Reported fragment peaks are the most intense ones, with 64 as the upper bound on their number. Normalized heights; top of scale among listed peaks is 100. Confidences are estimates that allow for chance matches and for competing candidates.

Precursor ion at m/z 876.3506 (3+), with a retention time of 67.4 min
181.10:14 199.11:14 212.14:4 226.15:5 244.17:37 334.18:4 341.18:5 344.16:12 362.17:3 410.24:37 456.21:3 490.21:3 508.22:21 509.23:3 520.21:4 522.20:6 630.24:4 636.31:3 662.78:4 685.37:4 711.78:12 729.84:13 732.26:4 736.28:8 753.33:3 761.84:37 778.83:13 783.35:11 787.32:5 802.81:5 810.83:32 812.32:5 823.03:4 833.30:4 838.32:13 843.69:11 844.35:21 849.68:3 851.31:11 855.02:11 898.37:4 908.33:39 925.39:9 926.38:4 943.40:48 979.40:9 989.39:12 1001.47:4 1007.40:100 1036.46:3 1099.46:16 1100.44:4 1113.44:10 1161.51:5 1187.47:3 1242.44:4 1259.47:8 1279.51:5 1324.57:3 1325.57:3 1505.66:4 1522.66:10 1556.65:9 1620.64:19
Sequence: KM(+15.99)EDSEDGVPTYC(+57.02)SNDM(+15.99)KPS(+79.97)PK [0.99]
Mods: oxidation on M2, carbamidomethylation on C13, oxidation on M17 and phosphorylation on S20
Formula: C103H164N27O45PS3
Monoisotopic mass: 2626.0274 Da
Precursor error: +1.0 ppm
Cleavages seen: 13 of 21
Protein match: JNK-interacting protein (unc-16, P34609)
Residues: 770-791
Peak annotations: 181.10 [int PT-H2O], 199.11 [int PT], 212.14 [b2-CH4SO], 226.15 [y2-H2O], 244.17 [y2], 341.18 [b3-CH4SO], 344.16 [int PTY-H2O], 362.17 [int PTY], 410.24 [y4-H3PO4], 456.21 [b4-CH4SO], 490.21 [y4-H2O], 508.22 [y4], 520.21 [b4], 522.20 [int PTYC(+57.02)], 630.24 [y10++], 636.31 [y5], 662.78 [y11-H3PO4++], 685.37 [y6-H3PO4], 711.78 [y11++], 736.28 [b6], 761.84 [y13-H3PO4++], 778.83 [y13-CH4SO++], 783.35 [y6], 787.32 [b7-CH4SO], 810.83 [y13++], 833.30 [b7-H2O], 843.69 [prec-H3PO4+++], 851.31 [b7], 855.02 [prec-CH4SO+++], 898.37 [y7], 908.33 [b8], 943.40 [b9-CH4SO], 979.40 [a9], 989.39 [b9-H2O], 1001.47 [y9-H3PO4], 1007.40 [b9], 1099.46 [y9], 1100.44 [b19-NH3++], 1161.51 [y10-H3PO4], 1187.47 [b11-H2O], 1242.44 [y10-NH3], 1259.47 [y10], 1324.57 [y11-H3PO4], 1325.57 [y11-H3PO4 isotope], 1522.66 [y13-H3PO4], 1556.65 [y13-CH4SO], 1620.64 [y13]

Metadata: Taxonomy: Caenorhabditis elegans. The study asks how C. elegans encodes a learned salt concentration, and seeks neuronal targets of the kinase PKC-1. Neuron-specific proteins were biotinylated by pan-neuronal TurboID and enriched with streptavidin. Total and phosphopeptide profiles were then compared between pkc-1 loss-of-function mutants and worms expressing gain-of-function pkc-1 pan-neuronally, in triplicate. Conditions of this sample: material: whole animals, neuronal proteins labelled by TurboID; genotype: pkc-1(nj3) loss of function; pan-neuronal TurboID; time: young adult; extract: streptavidin-enriched proteins, phosphopeptides. Digestion was done with trypsin. Fragmentation by HCD; spectra measured on Q Exactive HF.